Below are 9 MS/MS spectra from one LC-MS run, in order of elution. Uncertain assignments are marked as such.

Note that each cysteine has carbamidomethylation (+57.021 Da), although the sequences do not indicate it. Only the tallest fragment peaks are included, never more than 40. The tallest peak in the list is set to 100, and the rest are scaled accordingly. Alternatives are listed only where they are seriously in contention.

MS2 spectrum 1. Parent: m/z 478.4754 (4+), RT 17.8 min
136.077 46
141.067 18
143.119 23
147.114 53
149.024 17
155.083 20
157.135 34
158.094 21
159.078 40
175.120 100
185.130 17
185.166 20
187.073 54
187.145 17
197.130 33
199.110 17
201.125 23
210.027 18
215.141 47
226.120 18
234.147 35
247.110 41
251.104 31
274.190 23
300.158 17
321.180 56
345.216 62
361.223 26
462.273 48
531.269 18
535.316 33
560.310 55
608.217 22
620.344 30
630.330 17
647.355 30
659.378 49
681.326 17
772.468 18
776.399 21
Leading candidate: SACDTVDTWLDDTAKGR (0.90)
Annotation:
141.067: b2-H2O
158.094: y1-NH3
159.078: b2
175.120: y1
531.269: y9++
630.330: y6-NH3
647.355: y6

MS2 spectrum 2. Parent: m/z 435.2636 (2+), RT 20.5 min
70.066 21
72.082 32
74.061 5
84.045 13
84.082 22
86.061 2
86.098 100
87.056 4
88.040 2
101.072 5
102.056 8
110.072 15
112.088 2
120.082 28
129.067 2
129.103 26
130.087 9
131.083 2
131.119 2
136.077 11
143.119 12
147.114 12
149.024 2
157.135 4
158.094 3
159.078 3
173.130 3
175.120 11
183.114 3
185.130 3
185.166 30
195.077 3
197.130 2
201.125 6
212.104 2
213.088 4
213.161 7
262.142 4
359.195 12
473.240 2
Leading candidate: LVALNPDK (0.98)
Annotation:
70.066: imm. P
72.082: imm. V
84.082: imm. K-NH3
86.098: imm. L/I
87.056: imm. N
88.040: imm. D
129.103: y1-H2O
130.087: y1-NH3
147.114: y1
157.135: int AL-CO
185.130: int AL
185.166: a2
212.104: int NP
213.088: int PD
213.161: b2
262.142: y2
359.195: y3
473.240: y4

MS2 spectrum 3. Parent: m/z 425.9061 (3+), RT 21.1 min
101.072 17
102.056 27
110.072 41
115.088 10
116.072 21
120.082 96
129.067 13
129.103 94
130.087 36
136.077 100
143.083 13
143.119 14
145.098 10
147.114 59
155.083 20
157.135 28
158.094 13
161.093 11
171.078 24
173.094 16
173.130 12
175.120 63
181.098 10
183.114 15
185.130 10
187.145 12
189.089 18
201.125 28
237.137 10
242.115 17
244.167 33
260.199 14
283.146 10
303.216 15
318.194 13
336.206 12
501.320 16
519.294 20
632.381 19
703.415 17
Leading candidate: EAALSTALSEKR (0.90)
Annotation:
102.056: a1
158.094: y1-NH3
173.094: a2
175.120: y1
303.216: y2
519.294: y4
632.381: y5
703.415: y6

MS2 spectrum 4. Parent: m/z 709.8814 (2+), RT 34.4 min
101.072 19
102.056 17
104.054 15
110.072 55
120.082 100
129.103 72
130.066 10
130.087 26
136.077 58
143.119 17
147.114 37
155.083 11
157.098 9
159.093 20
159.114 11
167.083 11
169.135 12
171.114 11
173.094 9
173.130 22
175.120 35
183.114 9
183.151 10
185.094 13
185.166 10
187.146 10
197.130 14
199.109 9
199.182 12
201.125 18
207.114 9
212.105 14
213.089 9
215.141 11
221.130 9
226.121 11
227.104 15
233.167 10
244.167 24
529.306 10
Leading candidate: MPSFGISVAGPEVK (0.60); ASGSGLGTDSALRAR (0.05)
Annotation (first sequence):
102.056: imm. E
104.054: imm. M
120.082: imm. F
129.103: y1-H2O
130.087: y1-NH3
147.114: y1
226.121: int AGP
529.306: y5

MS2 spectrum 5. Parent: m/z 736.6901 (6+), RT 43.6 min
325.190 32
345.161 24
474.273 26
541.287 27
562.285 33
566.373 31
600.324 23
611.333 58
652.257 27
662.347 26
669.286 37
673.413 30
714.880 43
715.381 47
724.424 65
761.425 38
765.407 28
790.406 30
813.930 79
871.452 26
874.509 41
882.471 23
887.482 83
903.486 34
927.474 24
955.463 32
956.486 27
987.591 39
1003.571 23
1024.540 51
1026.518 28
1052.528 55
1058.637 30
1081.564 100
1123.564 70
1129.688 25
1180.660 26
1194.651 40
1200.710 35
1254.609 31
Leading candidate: DDNPNLPPFQRPEAEAMCTSFQENPTSFLGHYLHEVAR (0.90)
Annotation:
325.190: int PNL
474.273: y4
541.287: y9++
611.333: y5
652.257: b6-NH3
669.286: b6
714.880: y12++
715.381: y12++ isotope
724.424: y6
765.407: y13++
813.930: y14++
887.482: y7
1024.540: y8
1081.564: y9
1194.651: y10

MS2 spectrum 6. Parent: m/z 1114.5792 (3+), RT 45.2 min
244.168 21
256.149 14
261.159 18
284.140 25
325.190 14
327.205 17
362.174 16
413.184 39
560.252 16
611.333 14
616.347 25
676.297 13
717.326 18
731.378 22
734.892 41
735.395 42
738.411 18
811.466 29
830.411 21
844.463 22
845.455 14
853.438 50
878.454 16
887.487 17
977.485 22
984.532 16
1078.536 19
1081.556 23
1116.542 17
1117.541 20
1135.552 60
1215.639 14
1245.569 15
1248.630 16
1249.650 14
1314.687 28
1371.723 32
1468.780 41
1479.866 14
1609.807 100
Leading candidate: VVQCSDLGLDKVPWEFPPDTTLLDLQNNK (0.90)
Annotation:
261.159: y2
327.205: b3
413.184: int PWE
560.252: int PWEF
616.347: y5
731.378: y6
734.892: y13++
735.395: y13++ isotope
844.463: y7
977.485: b17-NH3++
1081.556: y28+++
1314.687: b12
1371.723: y12
1468.780: y13

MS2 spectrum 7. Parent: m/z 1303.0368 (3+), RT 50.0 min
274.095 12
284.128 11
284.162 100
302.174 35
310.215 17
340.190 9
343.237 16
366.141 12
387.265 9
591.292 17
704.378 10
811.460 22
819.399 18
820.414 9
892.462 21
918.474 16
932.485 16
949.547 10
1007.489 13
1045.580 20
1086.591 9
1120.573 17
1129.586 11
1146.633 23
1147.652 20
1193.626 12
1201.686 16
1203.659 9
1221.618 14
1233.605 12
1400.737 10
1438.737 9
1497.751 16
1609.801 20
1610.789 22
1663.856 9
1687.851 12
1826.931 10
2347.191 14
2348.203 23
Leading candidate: STLIPVLSSVQNLAHPPEVVLTDFQTLDGSQYNPVK (0.60)
Annotation:
284.162: b3-H2O
302.174: b3
310.215: int IPV
343.237: y3
892.462: y8
1007.489: y9
1120.573: y10
1221.618: y11
2347.191: y21
2348.203: y21 isotope

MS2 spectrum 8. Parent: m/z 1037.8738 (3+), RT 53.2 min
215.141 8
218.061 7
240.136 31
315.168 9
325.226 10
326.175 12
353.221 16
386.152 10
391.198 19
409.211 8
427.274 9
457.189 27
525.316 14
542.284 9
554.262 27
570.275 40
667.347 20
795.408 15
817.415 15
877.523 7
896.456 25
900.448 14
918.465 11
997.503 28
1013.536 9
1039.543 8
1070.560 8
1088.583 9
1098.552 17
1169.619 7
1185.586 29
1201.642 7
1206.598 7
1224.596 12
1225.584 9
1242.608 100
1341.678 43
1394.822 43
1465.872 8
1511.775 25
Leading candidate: GCPAALPLSNLYETLGIVGSTTTQLYTDR (0.99)
Annotation:
215.141: int TL
218.061: b2
240.136: int PAA
315.168: int LSN
353.221: int PAAL
386.152: b4
391.198: y3
457.189: b5
542.284: a6
554.262: y4
570.275: b6
667.347: y5
795.408: y6
896.456: y7
997.503: y8
1098.552: y9
1185.586: y10
1224.596: y11-H2O
1225.584: y11-NH3
1242.608: y11
1341.678: y12
1511.775: y14

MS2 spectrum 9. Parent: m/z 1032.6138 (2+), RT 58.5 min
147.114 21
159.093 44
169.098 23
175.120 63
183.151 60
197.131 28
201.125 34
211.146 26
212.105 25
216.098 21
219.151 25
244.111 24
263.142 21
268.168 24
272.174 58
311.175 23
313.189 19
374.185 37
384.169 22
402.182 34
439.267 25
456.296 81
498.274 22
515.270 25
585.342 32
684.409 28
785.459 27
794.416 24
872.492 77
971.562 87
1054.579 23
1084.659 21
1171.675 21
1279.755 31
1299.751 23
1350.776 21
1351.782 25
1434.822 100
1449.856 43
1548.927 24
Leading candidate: KATSQVVAGVIYVIEFIAR (0.90)
Annotation:
175.120: y1
498.274: b5-H2O
785.459: b8
1279.755: y11
1299.751: b13-NH3
1350.776: y12
1351.782: y12 isotope
1449.856: y13
1548.927: y14

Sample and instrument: The study covers Rattus norvegicus and Cavia porcellus. Whole cochlear tissue from healthy guinea pigs and rats was profiled by label-free proteomics to build a cochlear proteome for each species and to compare protein expression between left and right ears. Proteins were separated by SDS-PAGE and gel slices analysed separately; only a subset of gel-slice runs from one animal per species is present here. Sample details: run type: fraction series; material: cochlea (whole tissue); health: healthy; extract: SDS-PAGE in-gel trypsin digest; fraction: gel slice 4. The proteins were cleaved with trypsin. Fragmentation by HCD; spectra measured on Q Exactive.